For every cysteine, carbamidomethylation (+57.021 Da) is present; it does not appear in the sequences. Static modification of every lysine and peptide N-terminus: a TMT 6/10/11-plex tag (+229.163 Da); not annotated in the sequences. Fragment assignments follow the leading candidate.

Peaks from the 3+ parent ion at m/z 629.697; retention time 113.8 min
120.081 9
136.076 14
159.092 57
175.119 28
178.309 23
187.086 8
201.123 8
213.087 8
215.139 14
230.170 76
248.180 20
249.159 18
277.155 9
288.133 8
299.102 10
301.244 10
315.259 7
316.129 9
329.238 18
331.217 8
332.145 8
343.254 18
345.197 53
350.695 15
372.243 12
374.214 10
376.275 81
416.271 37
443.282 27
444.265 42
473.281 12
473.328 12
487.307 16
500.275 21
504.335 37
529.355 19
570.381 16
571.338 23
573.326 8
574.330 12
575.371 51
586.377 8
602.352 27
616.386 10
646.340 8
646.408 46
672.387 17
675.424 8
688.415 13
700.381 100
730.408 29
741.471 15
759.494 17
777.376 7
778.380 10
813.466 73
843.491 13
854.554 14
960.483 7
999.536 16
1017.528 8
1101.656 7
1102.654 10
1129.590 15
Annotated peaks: 376.275 y1 +K; 504.335 y2 +Q; 575.371 y3 +A; 646.408 y4 +A; 759.494 y5 +L; 372.243 b2 +AA; 443.282 b3 +A; 571.338 b4 +Q; 700.381 b5 +E; 813.466 b6 +L; 999.536 b7 +W; 487.307 y2-NH3; 672.387 a5; 288.133 int. WE-CO; 316.129 int. WE; 159.092 imm. W; 230.170 cleaved tag
Likeliest peptide: AAAQELWELAAQK, 99%
Chemical formula: C80[13C]8H141N19[15N]2O24 | Theoretical neutral mass: 1886.0667 Da | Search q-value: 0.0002 | Protein match: Biliverdin reductase A (Blvra, Q9CY64) | Protein's organism: Mus musculus | Observed mass: 1886.069 Da

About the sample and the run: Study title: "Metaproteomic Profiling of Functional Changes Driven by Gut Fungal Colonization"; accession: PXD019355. Source organism: Mus musculus. Experimental condition: material: jejunal tissue. The digestion used trypsin. The peptide ions were fragmented by HCD; the mass spectrometer was Orbitrap Fusion Lumos.